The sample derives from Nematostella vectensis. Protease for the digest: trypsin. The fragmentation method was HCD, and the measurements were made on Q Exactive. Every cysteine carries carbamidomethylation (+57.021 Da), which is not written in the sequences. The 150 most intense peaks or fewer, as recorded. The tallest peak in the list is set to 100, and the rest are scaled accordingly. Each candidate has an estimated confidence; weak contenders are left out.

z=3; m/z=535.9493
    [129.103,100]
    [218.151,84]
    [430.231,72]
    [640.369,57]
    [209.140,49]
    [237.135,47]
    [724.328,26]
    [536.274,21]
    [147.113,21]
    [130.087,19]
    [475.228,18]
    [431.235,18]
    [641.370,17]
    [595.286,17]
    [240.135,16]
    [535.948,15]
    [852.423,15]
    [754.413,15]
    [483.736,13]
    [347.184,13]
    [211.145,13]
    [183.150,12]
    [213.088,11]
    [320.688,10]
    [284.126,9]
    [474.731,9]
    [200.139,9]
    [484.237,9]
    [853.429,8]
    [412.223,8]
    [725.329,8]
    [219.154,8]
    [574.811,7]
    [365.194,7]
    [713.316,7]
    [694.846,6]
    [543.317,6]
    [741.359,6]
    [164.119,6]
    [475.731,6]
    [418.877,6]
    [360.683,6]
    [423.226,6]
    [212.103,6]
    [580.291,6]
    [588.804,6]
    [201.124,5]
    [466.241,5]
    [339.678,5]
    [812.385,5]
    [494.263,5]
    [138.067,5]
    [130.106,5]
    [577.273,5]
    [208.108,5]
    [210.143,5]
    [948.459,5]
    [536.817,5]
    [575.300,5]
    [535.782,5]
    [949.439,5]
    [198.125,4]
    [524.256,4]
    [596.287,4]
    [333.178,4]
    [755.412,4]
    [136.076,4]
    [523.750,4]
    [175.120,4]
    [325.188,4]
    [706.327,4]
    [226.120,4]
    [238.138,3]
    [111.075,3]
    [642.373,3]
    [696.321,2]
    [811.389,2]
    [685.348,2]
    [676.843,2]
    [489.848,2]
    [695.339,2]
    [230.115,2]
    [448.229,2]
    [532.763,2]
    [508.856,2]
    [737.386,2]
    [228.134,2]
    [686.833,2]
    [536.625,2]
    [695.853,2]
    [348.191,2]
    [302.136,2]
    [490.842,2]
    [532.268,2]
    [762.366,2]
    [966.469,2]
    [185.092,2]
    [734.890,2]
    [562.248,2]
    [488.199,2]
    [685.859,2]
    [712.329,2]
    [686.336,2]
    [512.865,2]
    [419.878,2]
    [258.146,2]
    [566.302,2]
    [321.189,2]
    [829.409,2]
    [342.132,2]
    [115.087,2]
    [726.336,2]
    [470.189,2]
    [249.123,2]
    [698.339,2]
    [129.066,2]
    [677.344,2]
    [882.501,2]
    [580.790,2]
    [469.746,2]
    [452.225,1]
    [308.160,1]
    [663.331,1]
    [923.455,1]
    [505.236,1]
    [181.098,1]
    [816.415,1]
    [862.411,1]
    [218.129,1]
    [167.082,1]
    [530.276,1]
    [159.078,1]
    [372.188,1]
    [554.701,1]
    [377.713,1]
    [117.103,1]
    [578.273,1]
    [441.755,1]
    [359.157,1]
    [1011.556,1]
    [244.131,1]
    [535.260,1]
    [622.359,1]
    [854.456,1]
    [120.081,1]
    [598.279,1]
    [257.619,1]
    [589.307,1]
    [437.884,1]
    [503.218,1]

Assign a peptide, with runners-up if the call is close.
HVQTEEKNPLPDAK
Confidence: almost certain

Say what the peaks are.
y1-H2O = 129.103 | y1-NH3 = 130.087 | y1-H2O 13C = 130.106 | y1 = 147.113 | int(PL-CO) = 183.150 | int(PD-CO) = 185.092 | y2-H2O = 200.139 | y2-NH3 = 201.124 | a2 = 209.140 | a2 13C = 210.143 | int(PL) = 211.145 | int(NP) = 212.103 | int(PD) = 213.088 | y2 = 218.151 | y2 13C = 219.154 | int(VQ) = 228.134 | int(QT) = 230.115 | b2 = 237.135 | b2 13C = 238.138 | int(EK-H2O) = 240.135 | int(EK) = 258.146 | int(PDA) = 284.126 | y6 2+ = 320.688 | y6 2+ 13C = 321.189 | int(NPL) = 325.188 | y3 = 333.178 | b3-H2O = 347.184 | b3-H2O 13C = 348.191 | int(QTE) = 359.157 | b3 = 365.194 | int(EKN) = 372.188 | y7 2+ = 377.713 | y4-H2O = 412.223 | int(PLPD) = 423.226 | y4 = 430.231 | y4 13C = 431.235 | y8 2+ = 441.755 | b4-H2O = 448.229 | b4 = 466.241 | b8-H2O 2+ = 474.731 | b8-NH3 2+ = 475.228 | b8-NH3 2+ 13C = 475.731 | b8 2+ = 483.736 | b8 2+ 13C = 484.237 | int(QTEE) = 488.199 | int(PLPDA) = 494.263 | b9-NH3 2+ = 523.750 | b9-NH3 2+ 13C = 524.256 | precursor-NH3 3+ = 530.276 | b9 2+ = 532.268 | precursor 3+ = 535.948 | y5 = 543.317 | b5-H2O = 577.273 | b5-H2O 13C = 578.273 | b10-NH3 2+ = 580.291 | b10-NH3 2+ 13C = 580.790 | b10 2+ = 588.804 | b10 2+ 13C = 589.307 | b5 = 595.286 | b5 13C = 596.287 | y6-H2O = 622.359 | y6 = 640.369 | y6 13C = 641.370 | y6 13C2 = 642.373 | y12-NH3 2+ = 676.843 | y12-NH3 2+ 13C = 677.344 | y12 2+ = 685.348 | b12-NH3 2+ = 686.336 | b12-NH3 2+ 13C = 686.833 | b12 2+ = 694.846 | b6 = 724.328 | b6 13C = 725.329 | b6 13C2 = 726.336 | y13 2+ = 734.890 | y7-NH3 = 737.386 | y7 = 754.413 | y7 13C = 755.412 | b7 = 852.423 | b7 13C = 853.429 | y8 = 882.501 | b8-H2O = 948.459 | b8-NH3 = 949.439 | b8 = 966.469 | y9 = 1011.556

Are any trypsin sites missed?
1, on the C-terminal side of K7.

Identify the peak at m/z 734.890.
The m/z 734.890 peak is y13 2+, meaning the last 13 residues (VQTEEKNPLPDAK), charge 2+.